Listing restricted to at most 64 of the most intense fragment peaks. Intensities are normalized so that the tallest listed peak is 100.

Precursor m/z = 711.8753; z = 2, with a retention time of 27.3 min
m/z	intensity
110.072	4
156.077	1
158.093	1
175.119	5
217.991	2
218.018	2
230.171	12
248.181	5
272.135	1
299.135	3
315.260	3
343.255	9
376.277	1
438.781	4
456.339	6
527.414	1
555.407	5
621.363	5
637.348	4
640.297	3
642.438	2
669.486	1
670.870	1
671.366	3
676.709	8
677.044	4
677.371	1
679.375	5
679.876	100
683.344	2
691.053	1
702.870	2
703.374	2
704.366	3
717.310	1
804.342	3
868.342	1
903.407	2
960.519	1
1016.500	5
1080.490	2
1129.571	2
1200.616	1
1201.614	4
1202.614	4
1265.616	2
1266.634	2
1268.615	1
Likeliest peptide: [+229.1629]-LLVSM[+15.9949]C[+57.0215]QGNR (near certain)
Modified residues: a TMT 6/10/11-plex tag on the N-terminus, oxidation on M5 and carbamidomethylation on C6
Elemental formula: C55[13C]4H104N17[15N]O18S2
Calculated monoisotopic mass: 1421.7322 Da
Explained intensity: 66%
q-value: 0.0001
Organism: Rattus norvegicus
Order taken from the database: M5-N9
Peak identities: 158.093 y(1)-NH3+, 175.119 y(1)+, 230.171 whole tag, 272.135 y(2)-NH3+, 315.260 a(1)+, 343.255 b(1)+, 456.339 b(2)+, 527.414 a(3)+, 555.407 b(3)+, 642.438 b(4)+, 679.876 precursor-CH4SO++, 702.870 precursor-H2O++, 703.374 precursor-H2O++ M+1, 717.310 y(6)-CH4SO+, 804.342 y(7)-CH4SO+, 868.342 y(7)+, 903.407 y(8)-CH4SO+, 1016.500 y(9)-CH4SO+, 1080.490 y(9)+

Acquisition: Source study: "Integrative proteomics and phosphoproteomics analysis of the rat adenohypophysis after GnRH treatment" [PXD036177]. Origin (species): Rattus norvegicus. Recorded for this sample: material: adenohypophysis; multiplexed conditions: negative control and GnRH (gonadorelin) treated. Digest: trypsin. Instrument = Q Exactive HF; fragmentation = HCD.